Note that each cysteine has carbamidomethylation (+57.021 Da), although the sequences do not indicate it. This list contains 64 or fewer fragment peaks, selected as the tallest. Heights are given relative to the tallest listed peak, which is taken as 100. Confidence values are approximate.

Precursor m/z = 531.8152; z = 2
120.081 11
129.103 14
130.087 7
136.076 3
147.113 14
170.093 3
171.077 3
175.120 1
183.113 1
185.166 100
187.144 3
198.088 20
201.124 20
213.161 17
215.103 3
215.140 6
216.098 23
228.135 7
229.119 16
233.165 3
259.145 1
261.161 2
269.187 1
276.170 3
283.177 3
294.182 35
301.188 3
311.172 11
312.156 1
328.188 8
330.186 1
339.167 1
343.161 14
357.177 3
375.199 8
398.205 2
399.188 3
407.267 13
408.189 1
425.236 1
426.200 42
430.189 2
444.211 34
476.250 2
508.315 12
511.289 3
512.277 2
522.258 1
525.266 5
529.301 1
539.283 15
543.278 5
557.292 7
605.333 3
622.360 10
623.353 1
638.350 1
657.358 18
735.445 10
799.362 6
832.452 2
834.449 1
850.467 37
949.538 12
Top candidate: IVDINTLFK
Confidence: very high
Other contenders: none in contention
Modifications: none; Calculated mass: 1061.6121 Da; Share of listed intensity explained: 74%; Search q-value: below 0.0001; Neutral mass: 1061.616 Da; Residues whose order the peaks leave open: none
Peak assignments: y1 (147.113); y2 (294.182); y3 (407.267); y4 (508.315); y5 (622.360); y6 (735.445); y7 (850.467); y8 (949.538); b2 (213.161); b3 (328.188); y1-18 (129.103); y1-17 (130.087); y2-18 (276.170); y5-17 (605.333); y7-18 (832.452); b6-18 (638.350); a2 (185.166); int(TL-28) (187.144); int(NT-18) (198.088); int(DI-28) (201.124); int(VD) (215.103); int(TL) (215.140); int(NT) (216.098); int(IN) (228.135); int(DI) (229.119); int(LF-28) (233.165); int(LF) (261.161); int(DIN) (343.161); int(DINT) (444.211); int(NTLF) (476.250); imm F (120.081)

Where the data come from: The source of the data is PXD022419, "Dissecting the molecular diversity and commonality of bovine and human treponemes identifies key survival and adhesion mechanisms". The sample: material: cell pellet. The digest was prepared with trypsin. Tandem mass spectra were obtained on Q Exactive.